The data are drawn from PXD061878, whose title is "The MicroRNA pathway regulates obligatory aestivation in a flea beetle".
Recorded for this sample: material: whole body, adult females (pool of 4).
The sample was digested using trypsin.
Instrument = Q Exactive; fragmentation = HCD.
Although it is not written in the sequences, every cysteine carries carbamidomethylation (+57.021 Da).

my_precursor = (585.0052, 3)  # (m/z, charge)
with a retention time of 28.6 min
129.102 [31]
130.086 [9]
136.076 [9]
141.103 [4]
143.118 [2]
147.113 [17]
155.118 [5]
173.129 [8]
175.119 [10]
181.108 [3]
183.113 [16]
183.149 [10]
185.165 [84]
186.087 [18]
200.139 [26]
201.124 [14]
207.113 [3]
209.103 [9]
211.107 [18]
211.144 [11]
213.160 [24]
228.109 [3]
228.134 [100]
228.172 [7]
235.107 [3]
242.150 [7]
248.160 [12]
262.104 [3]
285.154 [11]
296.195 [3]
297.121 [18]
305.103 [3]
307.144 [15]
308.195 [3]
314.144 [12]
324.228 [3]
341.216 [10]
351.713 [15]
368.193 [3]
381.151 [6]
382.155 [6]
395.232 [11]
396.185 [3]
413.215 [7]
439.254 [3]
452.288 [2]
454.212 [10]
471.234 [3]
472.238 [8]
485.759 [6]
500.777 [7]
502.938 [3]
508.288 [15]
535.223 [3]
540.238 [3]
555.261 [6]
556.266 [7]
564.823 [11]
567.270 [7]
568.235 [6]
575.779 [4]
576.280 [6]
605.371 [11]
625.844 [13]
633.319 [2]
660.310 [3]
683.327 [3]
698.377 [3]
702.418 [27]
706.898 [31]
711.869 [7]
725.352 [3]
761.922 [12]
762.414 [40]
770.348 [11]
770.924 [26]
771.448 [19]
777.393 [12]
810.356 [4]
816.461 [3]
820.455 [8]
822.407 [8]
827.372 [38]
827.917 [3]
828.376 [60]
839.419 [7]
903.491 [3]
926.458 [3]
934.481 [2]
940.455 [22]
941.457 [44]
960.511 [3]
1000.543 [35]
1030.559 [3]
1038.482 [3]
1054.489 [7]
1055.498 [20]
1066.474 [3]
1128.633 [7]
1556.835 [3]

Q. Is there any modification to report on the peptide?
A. No reportable modification.

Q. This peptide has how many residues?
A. Length: 16 residues.

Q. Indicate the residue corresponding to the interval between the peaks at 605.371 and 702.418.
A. The match is proline (P): gap 97.047, residue mass 97.053.

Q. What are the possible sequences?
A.
1. LVQGQVKPSNPPIFTK [confident, 99%]

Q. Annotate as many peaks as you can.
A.
147.113: y1
248.160: y2
395.232: y3
605.371: y5
702.418: y6
351.713: y6^2
816.461: y7
903.491: y8
1000.543: y9
500.777: y9^2
1128.633: y10
564.823: y10^2
706.898: y13^2
770.924: y14^2
820.455: y15^2
213.160: b2
341.216: b3
129.102: y1-18
130.086: y1-17
698.377: y13-17^2
761.922: y14-18^2
762.414: y14-17^2
508.288: b5-18
185.165: a2
285.154: int(VQG)
308.195: int(PPI)
314.144: int(QGQ)
396.185: int(PSNP)
413.215: int(VQGQ)

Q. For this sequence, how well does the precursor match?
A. From the calculated m/z, 585.0051, an error of +0.2 ppm follows.

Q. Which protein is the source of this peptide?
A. Titin (PSYICH_LOCUS13344, A0A9P0D1M7), residues 4403 to 4418.

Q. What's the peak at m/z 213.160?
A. m/z 213.160 is due to b2, that is, the first 2 residues (LV), charge 1+.

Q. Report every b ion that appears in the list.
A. b2 and b3.